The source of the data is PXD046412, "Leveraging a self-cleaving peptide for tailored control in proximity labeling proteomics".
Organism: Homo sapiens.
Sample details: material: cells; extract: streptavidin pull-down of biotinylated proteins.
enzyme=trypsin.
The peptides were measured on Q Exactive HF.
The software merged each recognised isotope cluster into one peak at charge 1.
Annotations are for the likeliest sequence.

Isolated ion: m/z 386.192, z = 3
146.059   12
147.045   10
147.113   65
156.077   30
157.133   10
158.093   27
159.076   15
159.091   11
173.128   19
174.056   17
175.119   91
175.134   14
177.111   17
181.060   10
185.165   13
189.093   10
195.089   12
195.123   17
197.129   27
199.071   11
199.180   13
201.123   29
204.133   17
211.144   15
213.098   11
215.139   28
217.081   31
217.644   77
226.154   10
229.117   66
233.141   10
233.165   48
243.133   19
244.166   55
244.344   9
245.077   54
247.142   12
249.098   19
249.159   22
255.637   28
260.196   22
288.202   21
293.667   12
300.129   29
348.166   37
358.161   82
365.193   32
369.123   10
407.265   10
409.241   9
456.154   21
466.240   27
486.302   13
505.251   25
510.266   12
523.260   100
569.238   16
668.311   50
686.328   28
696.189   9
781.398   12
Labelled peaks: 175.119: y1 +R | 365.193: y2 +W[+3.9949] | 466.240: y3 +T | 523.260: y4 +G | 686.328: y5 +Y | 229.117: b2 +LD | 358.161: b3 +E | 158.093: y1-NH3 | 348.166: y2-NH3 | 505.251: y4-H2O | 668.311: y5-H2O | 781.398: y6-H2O | 201.123: a2 | 159.091: Imm-W
Proposed peptides:
1. LDELYGTW[+3.9949]R - high
Molecular formula: C52H77N13O17
Calculated mass: 1155.5560 Da
Bonds covered: 7 of 8
Protein's organism: Homo sapiens
Precursor neutral mass: 1155.554 Da
Order taken from the database: L1-D2